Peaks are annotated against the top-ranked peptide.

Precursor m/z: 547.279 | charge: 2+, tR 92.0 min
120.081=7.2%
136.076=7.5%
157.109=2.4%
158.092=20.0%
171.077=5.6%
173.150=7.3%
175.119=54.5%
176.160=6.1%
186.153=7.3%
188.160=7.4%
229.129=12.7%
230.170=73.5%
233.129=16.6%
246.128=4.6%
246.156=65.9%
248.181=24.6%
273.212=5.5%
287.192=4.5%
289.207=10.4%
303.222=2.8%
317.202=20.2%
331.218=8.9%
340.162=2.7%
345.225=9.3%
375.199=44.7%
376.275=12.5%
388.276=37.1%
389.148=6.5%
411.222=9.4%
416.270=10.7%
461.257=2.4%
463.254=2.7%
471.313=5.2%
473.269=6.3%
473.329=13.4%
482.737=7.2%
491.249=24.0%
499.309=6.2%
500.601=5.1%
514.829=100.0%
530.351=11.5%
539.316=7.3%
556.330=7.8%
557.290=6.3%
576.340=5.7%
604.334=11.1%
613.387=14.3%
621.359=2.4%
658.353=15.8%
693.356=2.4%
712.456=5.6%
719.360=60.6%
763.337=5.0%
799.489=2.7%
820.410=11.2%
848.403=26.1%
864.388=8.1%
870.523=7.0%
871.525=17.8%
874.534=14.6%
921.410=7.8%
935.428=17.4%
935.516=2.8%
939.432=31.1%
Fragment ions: 175.119 y1; 246.156 y2; 375.199 y3; 763.337 y6; 331.218 b1; 491.249 b2; 604.334 b3; 719.360 b4; 848.403 b5; 157.109 y1-H2O; 158.092 y1-NH3; 229.129 y2-NH3; 303.222 a1; 463.254 a2; 576.340 a3; 820.410 a5; 389.148 internal-C[Carbamidomethyl]LD; 230.170 tag ion
Peptide candidates:
  [TMT6plex]-TC[Carbamidomethyl]LDEAR: 0.99
Monoisotopic mass: 1092.5436 Da
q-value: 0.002
Protein match: Ubiquitin-like modifier-activating enzyme 1 (UBA1, P22314)
Cleavage: one end was not made by the enzyme

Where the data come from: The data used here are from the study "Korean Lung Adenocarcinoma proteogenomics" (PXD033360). Biological source: Homo sapiens. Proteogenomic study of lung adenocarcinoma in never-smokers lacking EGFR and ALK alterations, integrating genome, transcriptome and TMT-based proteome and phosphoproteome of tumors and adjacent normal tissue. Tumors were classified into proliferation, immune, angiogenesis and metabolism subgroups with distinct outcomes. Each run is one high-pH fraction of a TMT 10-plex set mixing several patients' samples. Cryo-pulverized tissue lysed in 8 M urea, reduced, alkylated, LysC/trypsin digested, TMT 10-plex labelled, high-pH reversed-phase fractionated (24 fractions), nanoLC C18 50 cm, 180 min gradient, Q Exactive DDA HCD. Experimental condition: material: lung tissue; clinical group: never-smoker lung adenocarcinoma without EGFR or ALK alteration; extract: tryptic peptides, high-pH reversed-phase fraction, global proteome; fraction: 17. The protein sample was treated with trypsin for digestion. MS/MS on Q Exactive, fragmentation by HCD.